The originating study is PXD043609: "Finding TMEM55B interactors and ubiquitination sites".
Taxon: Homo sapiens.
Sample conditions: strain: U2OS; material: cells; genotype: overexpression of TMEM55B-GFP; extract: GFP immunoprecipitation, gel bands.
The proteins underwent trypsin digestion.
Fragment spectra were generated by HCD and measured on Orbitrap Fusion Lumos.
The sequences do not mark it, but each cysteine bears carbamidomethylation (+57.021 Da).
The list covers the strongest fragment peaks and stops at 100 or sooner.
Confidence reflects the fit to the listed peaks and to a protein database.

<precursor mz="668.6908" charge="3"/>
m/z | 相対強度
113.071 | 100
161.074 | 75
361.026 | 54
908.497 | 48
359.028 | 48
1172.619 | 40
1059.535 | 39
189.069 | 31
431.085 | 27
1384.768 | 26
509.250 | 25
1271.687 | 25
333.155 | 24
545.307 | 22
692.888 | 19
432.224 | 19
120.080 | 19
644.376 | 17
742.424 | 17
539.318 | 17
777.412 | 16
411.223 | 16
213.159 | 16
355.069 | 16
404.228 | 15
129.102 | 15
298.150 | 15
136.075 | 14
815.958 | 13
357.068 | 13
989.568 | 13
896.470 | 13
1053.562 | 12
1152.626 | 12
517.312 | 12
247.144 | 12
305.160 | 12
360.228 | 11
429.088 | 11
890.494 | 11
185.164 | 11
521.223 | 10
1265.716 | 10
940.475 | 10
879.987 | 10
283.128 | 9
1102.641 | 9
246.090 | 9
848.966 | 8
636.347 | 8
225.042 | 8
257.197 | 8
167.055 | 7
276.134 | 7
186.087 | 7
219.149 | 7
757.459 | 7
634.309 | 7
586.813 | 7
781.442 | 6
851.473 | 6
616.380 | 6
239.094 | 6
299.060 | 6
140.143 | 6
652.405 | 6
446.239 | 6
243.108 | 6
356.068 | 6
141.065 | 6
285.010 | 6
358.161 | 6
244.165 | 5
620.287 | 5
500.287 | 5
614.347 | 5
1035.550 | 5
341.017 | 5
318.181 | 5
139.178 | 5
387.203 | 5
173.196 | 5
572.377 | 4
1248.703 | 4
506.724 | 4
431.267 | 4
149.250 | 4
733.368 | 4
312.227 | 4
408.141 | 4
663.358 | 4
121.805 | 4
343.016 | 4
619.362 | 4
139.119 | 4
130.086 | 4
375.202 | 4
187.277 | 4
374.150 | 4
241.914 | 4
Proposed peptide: GMGGAFVLVLYDEIKKYT, probability 0.99
Theoretical neutral mass: 2003.0438 Da
Error: +3.4 ppm
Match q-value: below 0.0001
Protein: ADP/ATP translocase 2 (SLC25A5, P05141)
Location: 281-298
Measured neutral mass: 2003.051 Da
Annotated peaks:
ion	m/z
F immonium	120.080
Y immonium	136.075
a2	161.074
int GGA	186.087
b2	189.069
b3	246.090
int GAF	276.134
y2	283.128
int VLV	312.227
int AFV	318.181
int GGAF	333.155
int DEI	358.161
int FVL	360.228
b5	374.150
int GAFV	375.202
int YDE	408.141
y3	411.223
int AFVL	431.267
int LYDE	521.223
y4	539.318
y9^2	586.813
b7	620.287
y10^2	636.347
y5	652.405
y11^2	692.888
b8	733.368
y12^2	742.424
y6	781.442
y13^2	815.958
y14^2	851.473
y15^2	879.987
y7	896.470
y16^2	908.497
y8	1059.535
y9	1172.619
y10	1271.687
y11	1384.768